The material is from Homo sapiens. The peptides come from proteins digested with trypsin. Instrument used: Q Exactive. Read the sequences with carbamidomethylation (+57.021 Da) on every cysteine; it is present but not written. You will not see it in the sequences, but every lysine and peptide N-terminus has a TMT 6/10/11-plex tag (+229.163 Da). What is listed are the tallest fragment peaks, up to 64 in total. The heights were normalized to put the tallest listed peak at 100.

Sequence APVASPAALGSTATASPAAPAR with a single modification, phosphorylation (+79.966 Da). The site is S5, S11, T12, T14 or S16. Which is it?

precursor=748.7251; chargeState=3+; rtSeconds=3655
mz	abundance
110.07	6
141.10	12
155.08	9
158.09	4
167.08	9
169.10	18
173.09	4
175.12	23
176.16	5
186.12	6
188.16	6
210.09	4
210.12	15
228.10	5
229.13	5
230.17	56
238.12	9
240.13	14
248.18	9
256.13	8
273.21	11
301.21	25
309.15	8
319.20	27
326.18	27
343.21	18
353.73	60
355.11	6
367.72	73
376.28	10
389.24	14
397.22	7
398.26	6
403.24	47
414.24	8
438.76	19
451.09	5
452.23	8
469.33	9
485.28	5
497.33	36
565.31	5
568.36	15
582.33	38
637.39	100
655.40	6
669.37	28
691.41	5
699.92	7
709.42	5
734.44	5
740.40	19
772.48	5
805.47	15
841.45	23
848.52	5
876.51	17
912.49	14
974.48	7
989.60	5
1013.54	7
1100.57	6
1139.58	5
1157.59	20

The residue carrying it is S5: APVAS[+79.9663]PAALGSTATASPAAPAR. Placement on S5 fits b8 at 974.48, y12 at 1100.57 and y13 at 1157.59; placement on S11 does not. Checked against b8 at 974.48, y11 at 1013.54 and y13 at 1157.59: S5 fits, no fit for T12. Compatible with y9 at 841.45, y10 at 912.49 and y13 at 1157.59: S5. Not compatible: T14.

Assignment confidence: 0.99
Labelled peaks: 175.12 y1, 343.21 y3, 414.24 y4, 485.28 y5, 582.33 y6, 669.37 y7, 740.40 y8, 841.45 y9, 912.49 y10, 1013.54 y11, 1100.57 y12, 1157.59 y13, 301.21 b1, 398.26 b2, 497.33 b3, 568.36 b4, 974.48 b8, 158.09 y1-NH3, 229.13 y2-NH3, 326.18 y3-NH3, 397.22 y4-NH3, 565.31 y6-NH3, 1139.58 y13-H2O, 637.39 b5-H3PO4, 734.44 b6-H3PO4, 805.47 b7-H3PO4, 876.51 b8-H3PO4, 989.60 b9-H3PO4, 273.21 a1, 469.33 a3, 141.10 int(PA-CO), 155.08 int(TA-H2O), 169.10 int(PA), 173.09 int(TA), 238.12 int(ASP-H2O), 240.13 int(PAA), 256.13 int(ASP), 230.17 tag ion